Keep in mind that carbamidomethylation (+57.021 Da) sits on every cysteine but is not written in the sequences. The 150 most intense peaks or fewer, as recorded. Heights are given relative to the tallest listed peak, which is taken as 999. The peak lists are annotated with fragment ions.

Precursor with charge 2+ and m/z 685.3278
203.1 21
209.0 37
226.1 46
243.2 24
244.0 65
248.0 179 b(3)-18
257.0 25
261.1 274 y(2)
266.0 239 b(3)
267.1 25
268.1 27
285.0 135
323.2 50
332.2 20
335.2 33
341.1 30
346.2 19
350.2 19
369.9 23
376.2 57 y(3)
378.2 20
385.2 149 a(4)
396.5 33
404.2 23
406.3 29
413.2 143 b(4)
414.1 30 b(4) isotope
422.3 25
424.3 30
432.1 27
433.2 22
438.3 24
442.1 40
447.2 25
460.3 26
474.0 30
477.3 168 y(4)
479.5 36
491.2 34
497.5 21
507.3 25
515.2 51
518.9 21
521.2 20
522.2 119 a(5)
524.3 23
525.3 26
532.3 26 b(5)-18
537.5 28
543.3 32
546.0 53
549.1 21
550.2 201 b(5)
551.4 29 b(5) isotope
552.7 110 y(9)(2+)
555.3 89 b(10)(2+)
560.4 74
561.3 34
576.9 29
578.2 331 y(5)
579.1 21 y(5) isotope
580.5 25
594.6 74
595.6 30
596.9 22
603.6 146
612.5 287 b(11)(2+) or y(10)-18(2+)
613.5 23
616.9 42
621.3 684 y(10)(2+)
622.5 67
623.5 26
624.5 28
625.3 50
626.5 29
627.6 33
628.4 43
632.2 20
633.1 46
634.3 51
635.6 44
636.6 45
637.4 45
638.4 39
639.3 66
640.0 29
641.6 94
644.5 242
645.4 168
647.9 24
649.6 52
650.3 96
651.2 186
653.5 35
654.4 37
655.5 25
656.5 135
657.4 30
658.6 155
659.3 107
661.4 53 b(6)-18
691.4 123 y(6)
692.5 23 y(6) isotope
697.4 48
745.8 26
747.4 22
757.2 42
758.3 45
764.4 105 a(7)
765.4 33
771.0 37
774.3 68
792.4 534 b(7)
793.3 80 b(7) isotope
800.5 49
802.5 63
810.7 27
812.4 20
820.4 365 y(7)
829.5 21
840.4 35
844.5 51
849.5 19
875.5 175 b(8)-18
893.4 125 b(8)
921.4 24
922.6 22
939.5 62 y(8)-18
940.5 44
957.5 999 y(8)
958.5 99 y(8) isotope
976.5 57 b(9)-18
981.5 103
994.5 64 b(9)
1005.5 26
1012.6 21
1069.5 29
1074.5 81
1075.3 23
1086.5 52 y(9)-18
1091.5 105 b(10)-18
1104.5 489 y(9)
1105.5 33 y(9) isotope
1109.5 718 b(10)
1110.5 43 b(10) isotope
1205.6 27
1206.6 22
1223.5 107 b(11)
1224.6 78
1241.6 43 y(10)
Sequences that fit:
1) GAHFHEITTDNK (0.99)
Modified residues: none
Elemental formula: C59H88N18O20
Calculated mass: 1368.6422 Da
Error: -0.9 ppm
Bond coverage: 10 of 11
Neutral mass: 1368.641 Da

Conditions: Organisms in this study: Mus musculus and Rattus norvegicus. Conditions of this sample: material: brain membrane fraction; treatment: affinity purification with anti-NRX1-3; method: Orbitrap Elite, CID top10. Digestion protease: trypsin. Fragment m/z values are accurate only to about 0.5.